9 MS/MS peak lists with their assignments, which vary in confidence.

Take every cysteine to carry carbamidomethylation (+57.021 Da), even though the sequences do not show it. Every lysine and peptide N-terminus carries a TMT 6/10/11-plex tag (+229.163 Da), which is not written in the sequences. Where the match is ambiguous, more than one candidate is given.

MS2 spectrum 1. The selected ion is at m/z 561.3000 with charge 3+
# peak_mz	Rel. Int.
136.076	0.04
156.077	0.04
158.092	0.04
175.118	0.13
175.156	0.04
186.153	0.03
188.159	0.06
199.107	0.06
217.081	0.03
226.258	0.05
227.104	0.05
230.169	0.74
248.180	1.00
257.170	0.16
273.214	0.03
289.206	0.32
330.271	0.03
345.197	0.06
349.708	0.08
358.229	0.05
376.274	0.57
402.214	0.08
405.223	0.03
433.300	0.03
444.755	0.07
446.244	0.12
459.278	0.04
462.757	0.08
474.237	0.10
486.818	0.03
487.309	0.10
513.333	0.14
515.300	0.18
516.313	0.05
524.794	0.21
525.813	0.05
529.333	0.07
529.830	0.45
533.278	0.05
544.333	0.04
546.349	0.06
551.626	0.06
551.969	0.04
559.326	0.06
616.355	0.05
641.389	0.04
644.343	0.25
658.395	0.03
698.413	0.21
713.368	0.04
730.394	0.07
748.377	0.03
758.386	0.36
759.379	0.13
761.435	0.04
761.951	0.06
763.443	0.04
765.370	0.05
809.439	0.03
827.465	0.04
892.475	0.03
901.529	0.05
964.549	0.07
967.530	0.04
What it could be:
1) N[Deamidated]GLENPEGGAHK	high
PTMs: deamidation on N1; Molecular formula: C66[13C]8H118N18[15N]2O24; Error: -3.3 ppm; Intensity explained: 43%; Bonds covered: 9 of 11
Labelled peaks:
- intact tag, 230.169
- y1, 376.274
- b5, 758.386
- b4, 644.343
- y5, 698.413
- b3, 515.300
- y2^2, 257.170
- y2, 513.333
- a3, 487.309
- b2, 402.214
- y7^2, 462.757
- y5^2, 349.708
- a5, 730.394
- b1, 345.197
- y4, 641.389
- y6-H2O, 809.439
- y6-H2O^2, 405.223

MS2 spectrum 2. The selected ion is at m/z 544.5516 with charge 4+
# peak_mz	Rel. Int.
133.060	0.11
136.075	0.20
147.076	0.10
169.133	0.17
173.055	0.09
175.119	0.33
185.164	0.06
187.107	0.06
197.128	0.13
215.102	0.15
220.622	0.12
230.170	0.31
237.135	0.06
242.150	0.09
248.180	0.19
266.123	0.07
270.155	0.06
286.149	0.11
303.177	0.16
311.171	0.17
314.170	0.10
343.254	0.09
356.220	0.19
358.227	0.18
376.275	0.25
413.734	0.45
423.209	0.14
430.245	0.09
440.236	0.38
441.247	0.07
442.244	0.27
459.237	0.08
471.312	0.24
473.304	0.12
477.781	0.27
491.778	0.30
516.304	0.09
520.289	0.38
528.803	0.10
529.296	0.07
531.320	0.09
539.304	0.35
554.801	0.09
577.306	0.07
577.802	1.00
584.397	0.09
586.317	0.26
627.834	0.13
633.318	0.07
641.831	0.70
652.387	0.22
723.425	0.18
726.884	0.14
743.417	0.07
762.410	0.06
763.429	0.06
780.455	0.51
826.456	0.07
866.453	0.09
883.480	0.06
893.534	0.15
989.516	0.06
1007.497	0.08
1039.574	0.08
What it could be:
1) RPLDDGVGN[Deamidated]QLGALVHQR	fairly high
2) RPLDDGVGNQ[Deamidated]LGALVHQR	very low
The peaks do not settle the modification site.
PTMs: deamidation on N9; Molecular formula: C90[13C]4H156N29[15N]O29; Error: +0.6 ppm; Intensity explained: 59%; Bonds covered: 13 of 17
Labelled peaks, assuming the first:
- b9^2, 577.802
- b10^2, 641.831
- b5^2, 413.734
- y3, 440.236
- b8^2, 520.289
- y4, 539.304
- y1, 175.119
- intact tag, 230.170
- b7^2, 491.778
- b6^2, 442.244
- y5, 652.387
- b4^2, 356.220
- y6, 723.425
- y2, 303.177
- y8, 893.534
- y3-NH3, 423.209
- b12^2, 726.884
- y3^2, 220.622
- y2-NH3, 286.149
- b6-NH3, 866.453
- int. QL, 242.150
- int. DG, 173.055
- b8, 1039.574
- b10-NH3^2, 633.318
- int. HQ, 266.123
- b5, 826.456
- b6, 883.480
- int. VH, 237.135
- y4^2, 270.155

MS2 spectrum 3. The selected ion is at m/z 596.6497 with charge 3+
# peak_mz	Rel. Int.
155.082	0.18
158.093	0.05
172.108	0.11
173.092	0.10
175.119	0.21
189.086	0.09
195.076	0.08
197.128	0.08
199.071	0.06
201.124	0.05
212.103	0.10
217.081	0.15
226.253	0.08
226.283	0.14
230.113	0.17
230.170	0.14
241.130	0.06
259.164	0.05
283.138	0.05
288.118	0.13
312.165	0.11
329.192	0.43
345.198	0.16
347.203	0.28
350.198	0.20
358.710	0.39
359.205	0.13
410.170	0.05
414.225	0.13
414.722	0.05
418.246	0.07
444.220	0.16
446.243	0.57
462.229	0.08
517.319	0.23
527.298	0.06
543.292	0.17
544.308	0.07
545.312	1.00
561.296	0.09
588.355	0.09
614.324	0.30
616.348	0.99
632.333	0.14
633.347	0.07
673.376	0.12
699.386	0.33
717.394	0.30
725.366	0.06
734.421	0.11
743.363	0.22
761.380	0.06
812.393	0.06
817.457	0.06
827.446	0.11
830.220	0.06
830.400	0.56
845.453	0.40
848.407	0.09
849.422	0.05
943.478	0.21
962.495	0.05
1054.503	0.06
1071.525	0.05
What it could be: no reliable match

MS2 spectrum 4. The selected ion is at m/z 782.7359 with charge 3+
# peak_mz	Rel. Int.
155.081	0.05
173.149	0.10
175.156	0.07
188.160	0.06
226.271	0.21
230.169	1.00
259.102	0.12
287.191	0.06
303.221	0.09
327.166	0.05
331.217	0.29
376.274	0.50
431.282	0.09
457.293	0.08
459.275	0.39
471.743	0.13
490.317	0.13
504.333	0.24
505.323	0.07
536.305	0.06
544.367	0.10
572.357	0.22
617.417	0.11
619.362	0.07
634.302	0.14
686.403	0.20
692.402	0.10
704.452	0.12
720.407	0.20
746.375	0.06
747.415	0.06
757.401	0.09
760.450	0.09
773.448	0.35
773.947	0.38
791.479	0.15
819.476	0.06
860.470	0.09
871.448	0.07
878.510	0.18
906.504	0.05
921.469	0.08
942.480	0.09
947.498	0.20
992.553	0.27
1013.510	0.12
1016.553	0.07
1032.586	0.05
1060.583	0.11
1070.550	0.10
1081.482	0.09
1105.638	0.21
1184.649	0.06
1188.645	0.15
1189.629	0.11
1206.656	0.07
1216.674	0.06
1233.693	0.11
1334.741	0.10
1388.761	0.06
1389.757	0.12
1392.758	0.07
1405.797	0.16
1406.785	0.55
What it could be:
1) VGAN[Deamidated]GQNAAGPSADSVTENK	fairly high
PTMs: deamidation on N4; Molecular formula: C91[13C]8H162N26[15N]2O37; Error: -0.3 ppm; Intensity explained: 26%; Bonds covered: 12 of 19
Labelled peaks:
- intact tag, 230.169
- y1, 376.274
- y4, 720.407
- y2, 490.317
- b9, 1013.510
- b10, 1070.550
- b8, 942.480
- b6, 757.401
- b3, 457.293
- y3, 619.362
- b7, 871.448
- y5, 819.476
- y6, 906.504

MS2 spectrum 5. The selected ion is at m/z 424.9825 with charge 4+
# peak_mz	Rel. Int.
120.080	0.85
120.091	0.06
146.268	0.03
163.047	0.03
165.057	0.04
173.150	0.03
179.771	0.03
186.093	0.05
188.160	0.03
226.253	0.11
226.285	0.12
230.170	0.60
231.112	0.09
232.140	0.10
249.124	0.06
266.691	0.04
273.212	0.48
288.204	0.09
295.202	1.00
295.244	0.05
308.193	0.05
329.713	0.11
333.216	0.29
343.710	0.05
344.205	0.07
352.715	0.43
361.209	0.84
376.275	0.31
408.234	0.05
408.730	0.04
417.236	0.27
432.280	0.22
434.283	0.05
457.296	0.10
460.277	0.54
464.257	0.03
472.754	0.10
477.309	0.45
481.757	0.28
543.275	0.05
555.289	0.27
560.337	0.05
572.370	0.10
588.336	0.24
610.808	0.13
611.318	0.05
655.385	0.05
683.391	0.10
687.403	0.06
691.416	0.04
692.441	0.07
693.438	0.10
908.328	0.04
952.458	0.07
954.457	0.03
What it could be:
1) MVQFEEN[Deamidated]GRK	high
PTMs: deamidation on N7; Molecular formula: C68[13C]8H123N17[15N]2O22S; Error: -0.6 ppm; Intensity explained: 70%; Bonds covered: 9 of 9
Labelled peaks:
- y3^2, 295.202
- immonium F, 120.080
- b1, 361.209
- intact tag, 230.170
- b2, 460.277
- y4^2, 352.715
- y1, 376.275
- a1, 333.216
- y6^2, 481.757
- y7^2, 555.289
- y5^2, 417.236
- b3, 588.336
- a2, 432.280
- y8-NH3^2, 610.808
- y6-H2O^2, 472.754
- y3-NH3, 572.370
- y4-NH3^2, 344.205
- y4-NH3, 687.403
- a3, 560.337
- y5-H2O^2, 408.234
- y2^2, 266.691

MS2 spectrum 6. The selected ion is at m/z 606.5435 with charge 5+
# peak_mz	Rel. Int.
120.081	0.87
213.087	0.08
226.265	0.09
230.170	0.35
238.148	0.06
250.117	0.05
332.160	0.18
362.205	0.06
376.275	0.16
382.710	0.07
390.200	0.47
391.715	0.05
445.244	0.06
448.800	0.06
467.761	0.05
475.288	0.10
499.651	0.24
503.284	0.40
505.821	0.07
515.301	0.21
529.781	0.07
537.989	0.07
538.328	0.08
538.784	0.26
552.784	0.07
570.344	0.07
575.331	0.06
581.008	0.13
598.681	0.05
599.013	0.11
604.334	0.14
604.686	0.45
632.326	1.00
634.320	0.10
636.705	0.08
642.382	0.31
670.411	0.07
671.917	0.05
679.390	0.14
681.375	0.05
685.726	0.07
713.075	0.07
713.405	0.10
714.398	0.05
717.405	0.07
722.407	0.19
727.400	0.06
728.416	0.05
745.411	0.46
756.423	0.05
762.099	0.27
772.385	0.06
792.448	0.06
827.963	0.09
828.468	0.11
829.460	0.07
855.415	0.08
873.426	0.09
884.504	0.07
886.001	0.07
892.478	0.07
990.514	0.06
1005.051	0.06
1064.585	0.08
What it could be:
1) CLELFT[Dehydrated]ELAEDKENYKK	low
2) CLELFTE[Dehydrated]LAEDKENYKK	very low
The peaks do not settle the modification site.
Labelled peaks, assuming the first:
- b3, 632.326
- immonium F, 120.081
- b1, 390.200
- b4, 745.411
- y9^3, 604.686
- b2, 503.284
- intact tag, 230.170
- y10^3, 642.382
- y13^3, 762.099
- y6^3, 499.651
- y1, 376.275
- a3, 604.334
- y8^3, 581.008
- y12^3+i, 713.405
- a2, 475.288
- y7^3+i, 538.328
- int. T[Dehydrated]E, 213.087
- b5, 892.478
- y7^3, 537.989
- y4^2, 505.821
- y5^2, 570.344
- y12^3, 713.075
- a1, 362.205
- b4-H2O, 727.400
- y3^2, 448.800

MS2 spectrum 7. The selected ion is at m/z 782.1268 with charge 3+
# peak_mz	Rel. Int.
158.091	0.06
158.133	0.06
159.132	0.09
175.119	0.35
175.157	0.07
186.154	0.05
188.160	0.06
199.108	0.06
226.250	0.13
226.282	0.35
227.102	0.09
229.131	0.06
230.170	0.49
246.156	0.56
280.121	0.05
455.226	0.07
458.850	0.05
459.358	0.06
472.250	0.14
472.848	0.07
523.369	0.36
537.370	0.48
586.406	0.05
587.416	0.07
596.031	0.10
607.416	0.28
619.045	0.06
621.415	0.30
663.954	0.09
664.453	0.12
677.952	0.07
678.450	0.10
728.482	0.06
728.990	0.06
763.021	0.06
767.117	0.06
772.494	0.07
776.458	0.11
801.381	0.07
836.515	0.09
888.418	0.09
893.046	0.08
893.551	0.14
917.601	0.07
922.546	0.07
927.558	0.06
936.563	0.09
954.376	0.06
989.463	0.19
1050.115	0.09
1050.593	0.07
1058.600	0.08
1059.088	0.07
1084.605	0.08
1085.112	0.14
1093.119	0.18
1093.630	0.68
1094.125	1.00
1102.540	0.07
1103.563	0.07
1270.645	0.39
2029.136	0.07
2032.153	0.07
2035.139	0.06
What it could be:
1) KKEPAITSQNSPEAR picked at isotope +1	high
PTMs: only the fixed ones; Molecular formula: C93[13C]12H178N25[15N]3O31; Intensity explained: 44%; Bonds covered: 10 of 14
Labelled peaks:
- y2, 246.156
- intact tag, 230.170
- b3^2, 537.370
- y12, 1270.645
- y1, 175.119
- b5^2, 621.415
- y9, 989.463
- y4, 472.250
- b14^2, 1085.112
- b10^2+i, 893.551
- b6^2+i, 678.450
- y8, 888.418
- b11^2, 936.563
- b10^2, 893.046
- y4-NH3, 455.226
- b2^2, 472.848
- b6^2, 677.952
- y10, 1102.540
- y7, 801.381
- b7^2+i, 728.990
- b11-H2O^2, 927.558
- b7^2, 728.482
- y1-NH3, 158.091
- y2-NH3, 229.131

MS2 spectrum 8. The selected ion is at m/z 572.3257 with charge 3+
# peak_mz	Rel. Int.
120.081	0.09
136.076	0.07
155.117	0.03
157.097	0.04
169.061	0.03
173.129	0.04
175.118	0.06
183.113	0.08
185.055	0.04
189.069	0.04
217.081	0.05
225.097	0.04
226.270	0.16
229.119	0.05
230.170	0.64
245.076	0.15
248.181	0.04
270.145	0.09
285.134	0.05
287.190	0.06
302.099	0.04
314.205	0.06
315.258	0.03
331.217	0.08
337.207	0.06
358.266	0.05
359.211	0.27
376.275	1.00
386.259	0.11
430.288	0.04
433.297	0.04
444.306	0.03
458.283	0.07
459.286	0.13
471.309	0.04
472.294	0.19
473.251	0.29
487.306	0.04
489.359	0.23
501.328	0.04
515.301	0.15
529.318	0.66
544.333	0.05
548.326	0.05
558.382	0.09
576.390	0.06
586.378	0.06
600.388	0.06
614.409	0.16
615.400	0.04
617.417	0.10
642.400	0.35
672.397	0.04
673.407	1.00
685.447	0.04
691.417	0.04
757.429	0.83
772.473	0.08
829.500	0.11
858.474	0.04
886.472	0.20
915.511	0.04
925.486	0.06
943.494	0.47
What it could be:
1) ELGLDEGVD[Dehydrated]SLK	low
2) ELGLDEGVDS[Dehydrated]LK	very low
The peaks do not settle the modification site.
Labelled peaks, assuming the first:
- y1, 376.275
- y4, 673.407
- b5, 757.429
- b3, 529.318
- intact tag, 230.170
- b7, 943.494
- b4, 642.400
- b1, 359.211
- y2, 489.359
- b6, 886.472
- b2, 472.294
- a4, 614.409
- int. DE, 245.076
- y6, 829.500
- y3-H2O, 558.382
- y5, 772.473
- a1, 331.217
- b7-H2O, 925.486
- y4^2, 337.207
- y3, 576.390
- y1-H2O, 358.266
- int. LD, 229.119
- int. DE-CO, 217.081
- int. DEG, 302.099
- a6, 858.474
- int. D[Dehydrated]S, 185.055
- int. GV, 157.097
- a3, 501.328
- a2, 444.306

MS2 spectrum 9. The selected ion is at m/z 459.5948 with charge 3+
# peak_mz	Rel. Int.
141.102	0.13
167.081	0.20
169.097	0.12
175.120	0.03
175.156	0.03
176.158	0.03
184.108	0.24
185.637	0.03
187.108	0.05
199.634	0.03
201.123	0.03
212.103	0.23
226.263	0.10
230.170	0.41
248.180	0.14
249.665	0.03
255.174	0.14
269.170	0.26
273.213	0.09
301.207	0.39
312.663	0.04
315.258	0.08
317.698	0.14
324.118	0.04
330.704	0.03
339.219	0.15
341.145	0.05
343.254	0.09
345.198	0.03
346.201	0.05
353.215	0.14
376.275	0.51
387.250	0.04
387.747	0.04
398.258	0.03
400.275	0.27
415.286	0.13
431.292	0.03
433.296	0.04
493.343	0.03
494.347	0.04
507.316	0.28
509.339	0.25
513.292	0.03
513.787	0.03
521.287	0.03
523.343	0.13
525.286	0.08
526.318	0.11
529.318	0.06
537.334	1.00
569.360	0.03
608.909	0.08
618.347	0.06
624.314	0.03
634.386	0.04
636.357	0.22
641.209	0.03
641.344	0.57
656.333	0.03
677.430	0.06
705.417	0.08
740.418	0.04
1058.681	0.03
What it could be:
1) APQDVEMK picked at isotope +1	high
PTMs: only the fixed ones; Molecular formula: C54[13C]8H104N12[15N]2O18S; Intensity explained: 35%; Bonds covered: 7 of 7
Labelled peaks:
- b4, 641.344
- y1, 376.275
- intact tag, 230.170
- b1, 301.207
- y2, 507.316
- y3, 636.357
- b3, 526.318
- a1, 273.213
- y3-H2O, 618.347
- int. PQD, 341.145
- b5, 740.418
- b4-NH3, 624.314
- b2, 398.258

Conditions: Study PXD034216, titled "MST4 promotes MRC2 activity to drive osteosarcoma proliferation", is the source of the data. Source species: Homo sapiens. The proteins were cleaved with trypsin. Fragment spectra were generated by HCD and measured on Orbitrap Fusion.